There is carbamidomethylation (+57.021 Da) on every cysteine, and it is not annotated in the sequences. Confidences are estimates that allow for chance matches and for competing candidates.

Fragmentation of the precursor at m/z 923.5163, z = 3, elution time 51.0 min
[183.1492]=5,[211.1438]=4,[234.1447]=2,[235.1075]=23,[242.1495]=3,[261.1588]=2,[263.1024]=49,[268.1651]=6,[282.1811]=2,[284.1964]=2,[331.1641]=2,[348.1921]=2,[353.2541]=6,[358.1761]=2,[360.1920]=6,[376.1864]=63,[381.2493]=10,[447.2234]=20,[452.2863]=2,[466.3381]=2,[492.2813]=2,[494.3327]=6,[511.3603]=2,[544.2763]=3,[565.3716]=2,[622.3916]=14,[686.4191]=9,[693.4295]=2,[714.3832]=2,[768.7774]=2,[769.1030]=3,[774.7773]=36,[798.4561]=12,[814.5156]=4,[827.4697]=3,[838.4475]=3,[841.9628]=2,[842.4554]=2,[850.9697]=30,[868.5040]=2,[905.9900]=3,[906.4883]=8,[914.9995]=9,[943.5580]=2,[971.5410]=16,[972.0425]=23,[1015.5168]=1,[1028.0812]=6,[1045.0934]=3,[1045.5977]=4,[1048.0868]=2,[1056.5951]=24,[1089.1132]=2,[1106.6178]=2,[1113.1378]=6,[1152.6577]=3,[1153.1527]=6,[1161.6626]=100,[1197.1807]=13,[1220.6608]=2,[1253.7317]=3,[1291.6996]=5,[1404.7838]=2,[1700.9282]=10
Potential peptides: {"DFLAPLGILQPQAIANYEKPNKISK": 0.99}
Mods: none
Precursor mass error: -0.1 ppm
Cleavages seen: 17 of 24
Observed mass: 2767.527 Da
Order taken from the database: D1-F2, P11-A13, P20-I23, S24-K25
Annotated peaks: 183.1492 is internal-PL-CO, 211.1438 is internal-PL, 234.1447 is y(2), 235.1075 is a(2), 242.1495 is internal-LQ, 261.1588 is internal-FL, 263.1024 is b(2), 268.1651 is internal-PLG, 282.1811 is internal-LAP, 284.1964 is internal-LGI, 348.1921 is a(3), 358.1761 is b(3)-H2O, 376.1864 is b(3), 381.2493 is internal-PLGI, 447.2234 is b(4), 452.2863 is internal-ILQP, 494.3327 is internal-PLGIL, 544.2763 is b(5), 622.3916 is internal-PLGILQ, 686.4191 is y(6), 714.3832 is b(7), 798.4561 is y(22)^3, 814.5156 is y(7), 827.4697 is b(8), 841.9628 is y(15)-H2O^2, 842.4554 is y(15)-NH3^2, 850.9697 is y(15)^2, 905.9900 is y(16)-H2O^2, 906.4883 is y(16)-NH3^2, 914.9995 is y(16)^2, 943.5580 is y(8), 971.5410 is y(17)^2, 972.0425 is y(17)^2 iso1, 1028.0812 is y(18)^2, 1048.0868 is y(19)-NH3^2, 1056.5951 is y(19)^2, 1106.6178 is y(9), 1113.1378 is y(20)^2, 1152.6577 is y(21)-H2O^2, 1153.1527 is y(21)-NH3^2, 1161.6626 is y(21)^2, 1197.1807 is y(22)^2, 1220.6608 is y(10), 1253.7317 is y(23)^2, 1291.6996 is y(11), 1404.7838 is y(12), 1700.9282 is y(15)

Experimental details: Conditions of this sample: run type: standard. How were the ions fragmented? By HCD. Material: synthetic peptides.